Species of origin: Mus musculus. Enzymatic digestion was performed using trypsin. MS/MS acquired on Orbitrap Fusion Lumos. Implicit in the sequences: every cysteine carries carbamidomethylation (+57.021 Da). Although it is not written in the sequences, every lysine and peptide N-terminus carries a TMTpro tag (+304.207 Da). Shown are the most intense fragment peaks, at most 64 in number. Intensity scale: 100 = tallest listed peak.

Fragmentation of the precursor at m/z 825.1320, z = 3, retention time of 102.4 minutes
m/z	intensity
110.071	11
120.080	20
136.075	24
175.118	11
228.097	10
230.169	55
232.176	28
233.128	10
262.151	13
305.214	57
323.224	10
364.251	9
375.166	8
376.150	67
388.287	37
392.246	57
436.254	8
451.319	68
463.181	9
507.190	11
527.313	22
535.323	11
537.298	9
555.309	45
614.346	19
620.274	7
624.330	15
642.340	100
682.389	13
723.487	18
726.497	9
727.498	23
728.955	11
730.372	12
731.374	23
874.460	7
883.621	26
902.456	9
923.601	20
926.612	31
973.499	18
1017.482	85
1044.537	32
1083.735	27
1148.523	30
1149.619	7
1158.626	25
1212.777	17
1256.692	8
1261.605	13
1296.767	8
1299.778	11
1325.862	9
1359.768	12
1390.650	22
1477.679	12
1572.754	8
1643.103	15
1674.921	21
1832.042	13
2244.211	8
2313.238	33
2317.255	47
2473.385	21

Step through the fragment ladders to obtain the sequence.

The uncharged mass of the precursor at m/z 825.1320 (3+) is 2472.374 Da.

With water plus a proton (19.018) as the starting point, the y ladder from the C-terminus reads:
y1 451.319: +432.301 = K(+304.21)
y2 883.621: +432.302 = K(+304.21)
y4 1083.735: +200.114 = maybe L/I + S, or T + V; order not shown
y5 1212.777: +129.042 = E
y6 1325.862: +113.085 = L/I
y 1832.042: +506.180 = a stretch that the mass alone does not identify
From: last y ion; to: whole peptide (MH+); difference: 641.34 = a stretch that the mass alone does not identify

From a start of one proton (1.007), the b ions read from the N-terminal end:
b1 392.246: +391.239 = S with the terminal +304.21
b2 555.309: +163.063 = Y
b3 642.340: +87.031 = S
b5 902.456: +260.116 = maybe L/I + M(+15.99), or P + Y; order not shown
b6 1017.482: +115.026 = D
b7 1148.523: +131.041 = M
b8 1261.605: +113.082 = L/I
b9 1390.650: +129.045 = E
b10 1477.679: +87.029 = S
From the last b ion to the whole peptide (MH+, less water): 977.69 = a stretch that the mass alone does not identify

b 1477.679 plus y 883.621 differs from the neutral mass plus two protons by 113.09 = L/I

These steps get as far as SYS{260.116}DMLESLKK, leaving the gaps open. L is written for L/I.

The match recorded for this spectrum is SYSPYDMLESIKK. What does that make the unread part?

PY weighs 260.116, for the gap of 260.116.
The peptide's calculated mass is 2472.376 Da.

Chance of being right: 99%
Annotation: {"b3": 642.340, "b6": 1017.482, "y1": 451.319, "internal-PYD": 376.150, "whole tag": 305.214, "b1": 392.246, "b2": 555.309, "b7": 1148.523, "y4": 1083.735, "y2": 883.621, "Imm-Y": 136.075, "a2": 527.313, "b9": 1390.650, "parent": 2473.385, "a3": 614.346, "y5": 1212.777, "b3-H2O": 624.330, "y10": 1832.042, "b8": 1261.605, "b10": 1477.679, "y7 2+": 728.955, "internal-PYDM": 507.190, "a1": 364.251, "internal-SPYD": 463.181, "b5": 902.456, "y6": 1325.862, "b2-H2O": 537.298, "b11-H2O": 1572.754, "internal-PYDML": 620.274, "a5": 874.460}